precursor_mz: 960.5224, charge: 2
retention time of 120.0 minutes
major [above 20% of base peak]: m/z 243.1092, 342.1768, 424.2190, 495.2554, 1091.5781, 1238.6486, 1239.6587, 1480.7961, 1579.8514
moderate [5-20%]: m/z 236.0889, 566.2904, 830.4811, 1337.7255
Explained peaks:
830.4811  y(9)
1091.5781  y(12)
1238.6486  y(13)
1337.7255  y(14)
243.1092  b(2)
342.1768  b(3)
424.2190  b(4)-NH3
495.2554  b(5)-NH3
566.2904  b(6)-NH3
Top hit: QNVVAAVFGGFSAGAQGVLK
Certainty: 90%
Other contenders: none found
Calculated monoisotopic mass: 1919.0265 Da | Explained intensity: 62% | Order not shown by the fragments: Q1-N2, V4-A6, G9-F11, S12-K20

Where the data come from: This one is from Microbacterium sp. Sample details: strain: Viu2A. The protease used was trypsin. Instrument of acquisition: Q Exactive HF.